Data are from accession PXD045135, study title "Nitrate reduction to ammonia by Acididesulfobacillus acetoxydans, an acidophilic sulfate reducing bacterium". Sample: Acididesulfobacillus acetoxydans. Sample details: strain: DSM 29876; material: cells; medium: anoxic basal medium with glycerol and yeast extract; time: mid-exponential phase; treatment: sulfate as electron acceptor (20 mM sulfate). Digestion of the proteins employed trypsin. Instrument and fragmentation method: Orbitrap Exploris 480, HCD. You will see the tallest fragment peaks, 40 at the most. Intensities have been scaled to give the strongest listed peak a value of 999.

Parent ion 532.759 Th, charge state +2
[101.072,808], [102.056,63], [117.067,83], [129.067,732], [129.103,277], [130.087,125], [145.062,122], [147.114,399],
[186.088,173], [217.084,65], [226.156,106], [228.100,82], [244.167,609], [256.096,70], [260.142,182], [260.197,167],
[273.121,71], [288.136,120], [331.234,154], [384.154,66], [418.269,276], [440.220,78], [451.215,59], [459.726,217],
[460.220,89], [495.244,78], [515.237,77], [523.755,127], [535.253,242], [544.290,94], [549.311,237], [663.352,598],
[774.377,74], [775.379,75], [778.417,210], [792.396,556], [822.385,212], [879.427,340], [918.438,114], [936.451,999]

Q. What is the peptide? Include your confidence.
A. GAGSENMSALK (99%)

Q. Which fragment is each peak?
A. [(101.072, "a2"), (102.056, "immonium E"), (117.067, "internal-GS-CO"), (129.067, "b2"), (129.103, "y1-H2O"), (130.087, "y1-NH3"), (145.062, "internal-GS"), (147.114, "y1"), (186.088, "b3"), (217.084, "internal-SE"), (260.197, "y2"), (273.121, "b4"), (331.234, "y3"), (384.154, "b5-H2O"), (418.269, "y4"), (440.220, "y8++"), (459.726, "y9-H2O++"), (460.220, "y9-NH3++"), (495.244, "y10-H2O++"), (523.755, "precursor-H2O++"), (549.311, "y5"), (663.352, "y6"), (792.396, "y7"), (879.427, "y8"), (918.438, "y9-H2O"), (936.451, "y9")]

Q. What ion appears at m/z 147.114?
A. The annotation at m/z 147.114 is y1, which stands for the last residue (K), charge 1+.

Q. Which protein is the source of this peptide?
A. Fumarate hydratase (DEACI_0125, A0A8S0W653), residues 146 to 156.